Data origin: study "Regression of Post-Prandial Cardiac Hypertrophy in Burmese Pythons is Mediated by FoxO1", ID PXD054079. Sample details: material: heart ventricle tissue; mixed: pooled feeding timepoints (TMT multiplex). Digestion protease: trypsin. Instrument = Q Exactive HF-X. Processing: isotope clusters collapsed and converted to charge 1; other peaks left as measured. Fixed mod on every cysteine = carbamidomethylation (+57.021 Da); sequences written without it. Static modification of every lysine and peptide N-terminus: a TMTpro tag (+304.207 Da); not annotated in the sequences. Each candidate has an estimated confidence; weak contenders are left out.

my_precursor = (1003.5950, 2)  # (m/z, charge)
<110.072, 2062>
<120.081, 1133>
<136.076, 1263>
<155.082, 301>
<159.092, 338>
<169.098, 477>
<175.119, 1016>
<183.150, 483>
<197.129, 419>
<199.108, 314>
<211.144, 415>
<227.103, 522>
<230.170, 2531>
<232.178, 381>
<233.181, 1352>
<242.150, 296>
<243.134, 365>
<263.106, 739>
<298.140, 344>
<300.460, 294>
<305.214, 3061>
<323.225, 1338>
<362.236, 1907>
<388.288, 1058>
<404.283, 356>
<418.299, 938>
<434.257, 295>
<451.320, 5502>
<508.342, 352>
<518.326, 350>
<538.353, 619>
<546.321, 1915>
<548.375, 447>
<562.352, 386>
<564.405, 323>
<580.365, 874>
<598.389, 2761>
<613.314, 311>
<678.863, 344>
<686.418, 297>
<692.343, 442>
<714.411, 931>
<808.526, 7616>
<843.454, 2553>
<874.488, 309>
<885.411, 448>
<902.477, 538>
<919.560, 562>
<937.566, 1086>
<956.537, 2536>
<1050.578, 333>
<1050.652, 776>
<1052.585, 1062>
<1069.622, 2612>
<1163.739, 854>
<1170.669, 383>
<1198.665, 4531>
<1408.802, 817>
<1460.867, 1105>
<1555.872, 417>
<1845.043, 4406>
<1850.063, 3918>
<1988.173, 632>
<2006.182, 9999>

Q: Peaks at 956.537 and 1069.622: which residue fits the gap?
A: gap=113.085; residue=leucine or isoleucine (L/I); residue mass=113.084

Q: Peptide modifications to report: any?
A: No.

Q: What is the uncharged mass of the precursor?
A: 2005.175 Da, obtained as 2 × (m/z − 1.00728).

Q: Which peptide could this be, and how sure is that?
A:
  GPSPAELLEPLFK [very strong, 99%]

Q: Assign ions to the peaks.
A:
Imm-F 120.081
internal PA 169.098
internal PL-CO 183.150
internal EP-CO 199.108
internal PL 211.144
internal EP 227.103
internal EL 243.134
internal PAE 298.140
cleaved tag 305.214
b1 362.236
y1 451.320
a3 518.326
b3 546.321
y2 598.389
a5 686.418
b5 714.411
y4 808.526
b6 843.454
y5-H2O 919.560
y5 937.566
b7 956.537
y6 1050.652
b8 1069.622
y7 1163.739
a9 1170.669
b9 1198.665
b11 1408.802
y10 1460.867
b12 1555.872
p 2006.182

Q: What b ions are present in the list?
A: b1, b3, b5, b6, b7, b8, b9, b11 and b12.

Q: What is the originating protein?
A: Endoplasmic reticulum lectin (LOC103054030, A0A9F2R8K4), residues 174 to 186.

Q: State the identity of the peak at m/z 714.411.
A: What appears at m/z 714.411 is b5, namely the first 5 residues (GPSPA), charge 1+.